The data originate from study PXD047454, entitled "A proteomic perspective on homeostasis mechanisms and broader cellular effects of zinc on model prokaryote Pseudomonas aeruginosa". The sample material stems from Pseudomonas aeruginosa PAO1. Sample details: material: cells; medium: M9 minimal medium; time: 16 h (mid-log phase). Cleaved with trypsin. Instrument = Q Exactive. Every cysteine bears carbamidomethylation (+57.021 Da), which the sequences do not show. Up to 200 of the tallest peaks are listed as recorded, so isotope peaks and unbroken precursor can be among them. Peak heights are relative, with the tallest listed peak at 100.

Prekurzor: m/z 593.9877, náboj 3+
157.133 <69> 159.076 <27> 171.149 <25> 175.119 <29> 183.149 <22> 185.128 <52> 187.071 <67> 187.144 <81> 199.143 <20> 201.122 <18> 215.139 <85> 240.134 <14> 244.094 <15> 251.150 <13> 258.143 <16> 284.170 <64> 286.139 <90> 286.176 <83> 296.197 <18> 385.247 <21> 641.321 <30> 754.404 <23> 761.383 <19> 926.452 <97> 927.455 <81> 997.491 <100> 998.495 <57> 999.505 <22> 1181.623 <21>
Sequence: ADVVTLALAGDIDELHK [firm]
Monoisotopic mass: 1778.9414 Da
Bonds covered: 7 of 16
From protein: Sulfate-binding protein (sbp, Q9I6K7)
Protein positions: 79-95
Fragment ions: int(LA-28) (157.133), a(2) (159.076), int(VV-28) (171.149), int(LA) (185.128), b(2) (187.071), int(TL-28) (187.144), int(VV) (199.143), int(VT) (201.122), int(TL) (215.139), int(AGD) (244.094), int(LH) (251.150), a(3) (258.143), y(2) (284.170), b(3) (286.139), int(TLA) (286.176), y(5) (641.321), y(6) (754.404), y(8) (926.452), y(8) isotope (927.455), y(9) (997.491), y(9) isotope (998.495), y(9) 2nd isotope (999.505)